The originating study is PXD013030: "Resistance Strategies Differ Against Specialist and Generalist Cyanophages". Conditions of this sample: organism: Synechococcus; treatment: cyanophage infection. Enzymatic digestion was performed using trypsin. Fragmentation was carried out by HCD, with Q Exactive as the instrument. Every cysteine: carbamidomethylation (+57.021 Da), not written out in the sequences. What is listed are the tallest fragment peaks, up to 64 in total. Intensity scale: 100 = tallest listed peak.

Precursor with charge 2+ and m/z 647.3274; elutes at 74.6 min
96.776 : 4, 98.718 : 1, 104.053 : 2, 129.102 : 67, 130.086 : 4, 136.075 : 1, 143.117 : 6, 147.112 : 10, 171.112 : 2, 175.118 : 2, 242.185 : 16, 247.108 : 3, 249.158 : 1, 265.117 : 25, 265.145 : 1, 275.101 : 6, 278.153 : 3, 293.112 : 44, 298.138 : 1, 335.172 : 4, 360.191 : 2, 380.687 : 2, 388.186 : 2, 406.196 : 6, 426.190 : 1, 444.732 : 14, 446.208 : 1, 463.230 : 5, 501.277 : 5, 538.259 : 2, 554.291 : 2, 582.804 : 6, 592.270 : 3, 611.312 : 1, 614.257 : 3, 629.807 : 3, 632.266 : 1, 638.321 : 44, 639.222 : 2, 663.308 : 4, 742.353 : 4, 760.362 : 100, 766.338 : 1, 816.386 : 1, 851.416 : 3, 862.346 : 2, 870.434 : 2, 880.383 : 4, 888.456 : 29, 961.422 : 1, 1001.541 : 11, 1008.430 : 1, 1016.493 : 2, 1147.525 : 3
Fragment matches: 147.11 y1 | 278.15 y2 | 335.17 y3 | 463.23 y4 | 592.27 y5 | 663.31 y6 | 760.36 y7 | 380.69 y7(2+) | 888.46 y8 | 444.73 y8(2+) | 1001.54 y9 | 501.28 y9(2+) | 582.80 y10(2+) | 293.11 b2 | 406.20 b3 | 1016.49 b9 | 1147.53 b10 | 129.10 y1-H2O | 130.09 y1-NH3 | 446.21 y4-NH3 | 742.35 y7-H2O | 275.10 b2-H2O | 388.19 b3-H2O | 265.12 a2 | 638.32 prec-H2O(2+) | 242.19 int IK | 298.14 int PAE | 614.26 int PAEQGM | 104.05 Imm-M | 136.08 Imm-Y
Best candidate: EYIKPAEQGMK
Confidence: near certain, 99%
Lower-ranked matches: none in contention
Modified residues: none | Chemical formula: C57H92N14O18S | Calculated mass: 1292.6435 Da | Precursor error: -2.5 ppm | Explained intensity: 89% | Bonds covered: 10 of 10 | Neutral mass: 1292.640 Da | Stretches of unproven order: none